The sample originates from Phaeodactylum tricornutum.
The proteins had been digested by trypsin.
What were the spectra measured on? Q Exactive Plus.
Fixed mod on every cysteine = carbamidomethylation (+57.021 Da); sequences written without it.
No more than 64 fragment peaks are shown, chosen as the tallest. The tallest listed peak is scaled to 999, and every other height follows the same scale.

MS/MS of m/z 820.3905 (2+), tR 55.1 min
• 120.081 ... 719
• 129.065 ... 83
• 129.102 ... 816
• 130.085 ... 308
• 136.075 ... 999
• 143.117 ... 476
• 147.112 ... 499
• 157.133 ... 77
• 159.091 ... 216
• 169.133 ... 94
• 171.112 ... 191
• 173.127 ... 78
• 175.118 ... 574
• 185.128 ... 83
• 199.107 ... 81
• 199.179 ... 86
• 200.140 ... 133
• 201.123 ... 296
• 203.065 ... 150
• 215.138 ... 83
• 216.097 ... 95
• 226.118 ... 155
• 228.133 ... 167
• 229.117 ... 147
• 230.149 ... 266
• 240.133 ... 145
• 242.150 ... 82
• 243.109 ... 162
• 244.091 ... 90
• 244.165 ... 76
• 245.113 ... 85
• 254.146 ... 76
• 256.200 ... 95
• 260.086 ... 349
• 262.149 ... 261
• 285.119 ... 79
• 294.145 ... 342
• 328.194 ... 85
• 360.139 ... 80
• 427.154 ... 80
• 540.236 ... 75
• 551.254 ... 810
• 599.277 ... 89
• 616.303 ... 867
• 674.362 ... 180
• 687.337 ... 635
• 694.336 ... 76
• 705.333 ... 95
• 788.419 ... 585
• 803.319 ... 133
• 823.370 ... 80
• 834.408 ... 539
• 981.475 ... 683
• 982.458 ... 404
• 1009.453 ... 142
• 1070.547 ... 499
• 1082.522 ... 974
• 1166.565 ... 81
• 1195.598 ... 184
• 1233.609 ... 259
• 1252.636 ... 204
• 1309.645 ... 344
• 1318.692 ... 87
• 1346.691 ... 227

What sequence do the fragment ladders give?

With a charge of 2+, the precursor at m/z 820.3905 amounts to 1638.766 Da as a neutral molecule.

Take water plus a proton (19.018) as the start and read the y series from the C-terminus:
y1 175.118: +156.100 = R
y2 262.149: +87.031 = S
y? 616.303: +354.154 = a stretch that the mass alone does not identify
y? 687.337: +71.034 = A
y? 834.408: +147.071 = F
y? 981.475: +147.067 = F
y? 1082.522: +101.047 = T
y? 1195.598: +113.076 = L/I
y? 1252.636: +57.038 = G
y? 1309.645: +57.009 = G
From the last y ion to the whole peptide (MH+): 330.13 = a stretch that the mass alone does not identify

Reading from the N-terminal end, the b series starts at a proton (1.007):
b2 203.065: +202.058 = a gap (could be A + M, or D + S, in either order)
b3 260.086: +57.021 = G

The complement of y 1309.645 lies 71.05 from b 260.086: A

Partial sequence: {202.058}GAGGLTFFA{354.154}SR. Any L could be I.

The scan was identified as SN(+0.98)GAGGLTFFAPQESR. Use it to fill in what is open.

The gap of 202.058 is SN(+0.98), calculated 202.059.
The gap of 354.154 is PQE, calculated 354.154.
The peptide's calculated mass is 1638.764 Da.

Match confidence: 98%
Ions assigned:
120.081 F immonium
175.118 y1
203.065 b2
228.133 internal GGL
243.109 internal GAGG
244.091 internal N(+0.98)GA
260.086 b3
262.149 y2
427.154 b6-H2O
540.236 b7-H2O
599.277 y5-NH3
616.303 y5
687.337 y6
834.408 y7
981.475 y8
1082.522 y9
1195.598 y10
1252.636 y11
1309.645 y12